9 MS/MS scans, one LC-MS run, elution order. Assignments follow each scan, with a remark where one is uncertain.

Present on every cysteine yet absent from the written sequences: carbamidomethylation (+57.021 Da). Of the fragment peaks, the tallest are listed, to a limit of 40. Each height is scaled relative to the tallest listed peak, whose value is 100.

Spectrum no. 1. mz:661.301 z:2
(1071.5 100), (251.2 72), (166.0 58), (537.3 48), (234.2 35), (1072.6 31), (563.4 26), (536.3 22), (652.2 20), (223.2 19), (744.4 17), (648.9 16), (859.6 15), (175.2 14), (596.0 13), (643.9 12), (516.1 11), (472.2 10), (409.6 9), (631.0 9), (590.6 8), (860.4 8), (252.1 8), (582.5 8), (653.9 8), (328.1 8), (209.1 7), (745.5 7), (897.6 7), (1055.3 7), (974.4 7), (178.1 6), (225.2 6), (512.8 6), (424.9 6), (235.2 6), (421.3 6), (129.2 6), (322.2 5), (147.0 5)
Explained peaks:
  1071.5 y9
  251.2 b2
  1072.6 y9 isotope
  536.3 y9^2+
  652.2 parent-18^2+
  223.2 a2
  744.4 y6
  175.2 y1
  596.0 y10-18^2+
  745.5 y6 isotope
  974.4 y8
  421.3 y7-18^2+
  322.2 y5^2+
Best hit: IHPDDTAHMER [99%]
Calculated mass: 1320.5881 Da; Intensity explained: 48%; Bonds covered: 5 of 10; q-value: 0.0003; Organism: Mycolicibacterium smegmatis

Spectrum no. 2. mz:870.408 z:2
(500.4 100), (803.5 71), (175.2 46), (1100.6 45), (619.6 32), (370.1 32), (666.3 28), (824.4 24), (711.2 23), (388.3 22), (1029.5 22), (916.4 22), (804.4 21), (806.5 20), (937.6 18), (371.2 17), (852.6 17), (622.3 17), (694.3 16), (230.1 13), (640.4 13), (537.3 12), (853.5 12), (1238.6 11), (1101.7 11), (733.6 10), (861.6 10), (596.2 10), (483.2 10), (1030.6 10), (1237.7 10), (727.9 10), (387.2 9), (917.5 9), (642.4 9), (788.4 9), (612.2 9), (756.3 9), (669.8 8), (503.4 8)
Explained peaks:
  803.5 y6
  175.2 y1
  1100.6 y9
  619.6 y10^2+ or b11^2+
  370.1 y3-18
  666.3 y5
  824.4 b8
  711.2 b7
  388.3 y3
  1029.5 y8
  916.4 y7
  804.4 y6 isotope
  806.5 b8-18
  937.6 b9
  622.3 b6-18
  694.3 b7-17
  230.1 b2
  640.4 b6
  1101.7 y9 isotope
  861.6 parent-18^2+
  1030.6 y8 isotope
  1237.7 y10 or b11
  917.5 y7 isotope
  612.2 a6
  756.3 y13^2+
  503.4 y4 or b5
Best hit: DNEGSHALIHYDNVR [99%]
Calculated mass: 1738.8023 Da; Intensity explained: 70%; Bonds covered: 8 of 14; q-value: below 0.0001; Organism: Mycolicibacterium smegmatis

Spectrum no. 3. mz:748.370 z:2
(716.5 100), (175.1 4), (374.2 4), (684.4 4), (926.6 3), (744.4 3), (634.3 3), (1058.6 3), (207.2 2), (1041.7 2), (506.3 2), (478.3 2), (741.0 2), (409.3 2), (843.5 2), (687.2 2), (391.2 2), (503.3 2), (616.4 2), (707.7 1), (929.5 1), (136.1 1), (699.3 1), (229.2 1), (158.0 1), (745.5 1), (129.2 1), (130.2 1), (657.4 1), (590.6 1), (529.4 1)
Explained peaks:
  175.1 y1
  744.4 y7
  207.2 a2
  506.3 b4
  478.3 a4
  745.5 y7 isotope
Best hit: AYRDM[Oxidation]VGALEQAR [90%]
Calculated mass: 1494.7249 Da; Intensity explained: 10%; Bonds covered: 3 of 12; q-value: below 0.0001; Organism: Mycolicibacterium smegmatis

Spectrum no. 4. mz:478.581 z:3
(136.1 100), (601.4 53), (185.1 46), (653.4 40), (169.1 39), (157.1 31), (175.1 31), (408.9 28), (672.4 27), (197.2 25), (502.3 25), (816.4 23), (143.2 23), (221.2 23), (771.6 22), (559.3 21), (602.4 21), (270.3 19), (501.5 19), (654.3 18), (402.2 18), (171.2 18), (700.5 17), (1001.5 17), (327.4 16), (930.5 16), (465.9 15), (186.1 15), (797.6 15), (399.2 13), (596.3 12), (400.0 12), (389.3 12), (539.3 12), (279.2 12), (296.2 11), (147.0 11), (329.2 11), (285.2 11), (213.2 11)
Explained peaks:
  136.1 immonium Y
  653.4 y7
  157.1 y1-18
  175.1 y1
  408.9 y8^2+
  816.4 y8
  221.2 b2
  270.3 y5^2+
  501.5 y10^2+
  654.3 y7 isotope
  402.2 y4
  1001.5 y10
  327.4 y7^2+
  930.5 y9
  465.9 y9^2+
  596.3 y6
  539.3 y5
Best hit: YGIVANYGGHGIGR [99%]
Calculated mass: 1432.7211 Da; Intensity explained: 48%; Bonds covered: 9 of 13; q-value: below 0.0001; Organism: Mycolicibacterium smegmatis

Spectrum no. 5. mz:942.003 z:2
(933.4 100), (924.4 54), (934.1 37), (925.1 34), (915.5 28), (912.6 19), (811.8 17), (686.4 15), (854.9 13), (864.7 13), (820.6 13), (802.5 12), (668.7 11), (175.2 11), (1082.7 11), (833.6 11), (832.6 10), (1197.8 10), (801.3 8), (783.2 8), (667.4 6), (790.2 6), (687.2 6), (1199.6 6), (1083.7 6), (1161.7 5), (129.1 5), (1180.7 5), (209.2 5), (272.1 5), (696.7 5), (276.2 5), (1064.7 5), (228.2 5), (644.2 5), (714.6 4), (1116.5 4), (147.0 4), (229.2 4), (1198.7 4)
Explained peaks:
  933.4 parent-18^2+
  686.4 b6
  854.9 b15^2+
  175.2 y1
  1082.7 y9
  1197.8 y10
  801.3 b7
  667.4 y6-17
  687.2 b6 isotope
  1199.6 b10
  1083.7 y9 isotope
  1180.7 y10-17
  276.2 y2
  1064.7 y9-18
  228.2 b2-17
  1198.7 y10 isotope
Best hit: EDGRLDDELRPVVITR [90%]
Calculated mass: 1881.9908 Da; Intensity explained: 40%; Bonds covered: 5 of 15; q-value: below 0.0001; Organism: Mycolicibacterium smegmatis

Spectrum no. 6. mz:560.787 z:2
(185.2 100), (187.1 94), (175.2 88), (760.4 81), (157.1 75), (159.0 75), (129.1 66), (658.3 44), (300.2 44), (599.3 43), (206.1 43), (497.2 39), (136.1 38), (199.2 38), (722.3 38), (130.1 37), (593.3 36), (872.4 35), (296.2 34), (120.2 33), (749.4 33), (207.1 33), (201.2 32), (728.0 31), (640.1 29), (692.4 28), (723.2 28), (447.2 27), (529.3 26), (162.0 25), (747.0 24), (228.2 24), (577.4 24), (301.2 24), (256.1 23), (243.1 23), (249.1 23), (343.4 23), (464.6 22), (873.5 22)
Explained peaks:
  185.2 b2
  175.2 y1
  157.1 a2
  300.2 b3
  722.3 y6
  593.3 y5
Best hit: ALDVESLAM[Oxidation]R [99%]
Calculated mass: 1119.5594 Da; Intensity explained: 24%; Bonds covered: 5 of 9; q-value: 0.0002; Organism: Mycolicibacterium smegmatis

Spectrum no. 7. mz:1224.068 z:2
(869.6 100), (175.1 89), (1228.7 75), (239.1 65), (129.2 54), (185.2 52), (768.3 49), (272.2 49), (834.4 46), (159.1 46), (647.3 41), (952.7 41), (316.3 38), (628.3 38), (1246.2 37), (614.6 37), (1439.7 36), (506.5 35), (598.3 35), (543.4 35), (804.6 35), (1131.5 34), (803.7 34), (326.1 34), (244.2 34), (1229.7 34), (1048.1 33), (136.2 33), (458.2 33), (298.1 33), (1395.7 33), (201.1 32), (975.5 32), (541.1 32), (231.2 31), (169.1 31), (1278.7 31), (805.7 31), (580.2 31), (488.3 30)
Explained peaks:
  175.1 y1
  1228.7 y12
  272.2 y2
  834.4 y8
  1439.7 y14
  1131.5 y11
  1229.7 y12 isotope
Best hit: GFCSGLDLSAPNPPEAAGGTEFPR [90%]
Calculated mass: 2446.1223 Da; Intensity explained: 22%; Bonds covered: 6 of 23; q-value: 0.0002

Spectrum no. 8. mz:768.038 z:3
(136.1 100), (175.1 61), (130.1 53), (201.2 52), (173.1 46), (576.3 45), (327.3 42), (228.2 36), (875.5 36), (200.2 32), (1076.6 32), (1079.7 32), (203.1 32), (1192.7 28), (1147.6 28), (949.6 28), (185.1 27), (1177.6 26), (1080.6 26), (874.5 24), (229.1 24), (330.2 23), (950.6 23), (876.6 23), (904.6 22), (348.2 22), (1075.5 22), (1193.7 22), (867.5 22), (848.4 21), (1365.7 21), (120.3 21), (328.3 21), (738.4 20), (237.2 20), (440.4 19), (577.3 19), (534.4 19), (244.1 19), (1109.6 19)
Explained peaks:
  136.1 immonium Y
  175.1 y1
  576.3 y4
  203.1 b2
  185.1 b2-18
  348.2 b3-18
  1075.5 y9
  120.3 immonium F
  577.3 y4 isotope
  534.4 b10-18^2+
Best hit: TTYTSLDGVFAAGDLVDHTYR [90%]
Calculated mass: 2301.0913 Da; Intensity explained: 30%; Bonds covered: 4 of 20; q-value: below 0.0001; Organism: Mycolicibacterium smegmatis

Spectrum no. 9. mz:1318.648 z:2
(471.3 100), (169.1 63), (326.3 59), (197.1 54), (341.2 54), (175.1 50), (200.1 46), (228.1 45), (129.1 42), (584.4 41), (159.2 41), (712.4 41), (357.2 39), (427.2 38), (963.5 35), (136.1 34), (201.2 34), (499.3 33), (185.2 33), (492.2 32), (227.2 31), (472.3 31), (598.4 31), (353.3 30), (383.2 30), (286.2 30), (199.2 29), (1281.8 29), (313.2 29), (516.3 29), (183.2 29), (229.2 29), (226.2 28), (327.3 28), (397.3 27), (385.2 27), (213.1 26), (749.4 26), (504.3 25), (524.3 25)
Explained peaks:
  471.3 y4
  228.1 y2-18
  129.1 y1-18
  584.4 y5
  159.2 immonium W
  712.4 b7
  136.1 immonium Y
  472.3 y4 isotope
  383.2 b4
  286.2 b3
Best hit: GLDPVETPEEYEAAWHEVLPQVK [60%]

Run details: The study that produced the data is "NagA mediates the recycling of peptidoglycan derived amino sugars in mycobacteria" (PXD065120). The sample was obtained from Mycolicibacterium smegmatis. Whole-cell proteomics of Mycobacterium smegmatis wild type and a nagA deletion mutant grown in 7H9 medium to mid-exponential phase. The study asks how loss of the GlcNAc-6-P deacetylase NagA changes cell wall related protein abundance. Sample details: material: whole cells; medium: Middlebrook 7H9; time: mid-exponential phase (OD600 0.8); genotype: wild type. Protein digestion was performed with trypsin. Data were collected on Orbitrap Fusion. Fragment tolerance: 0.5 m/z.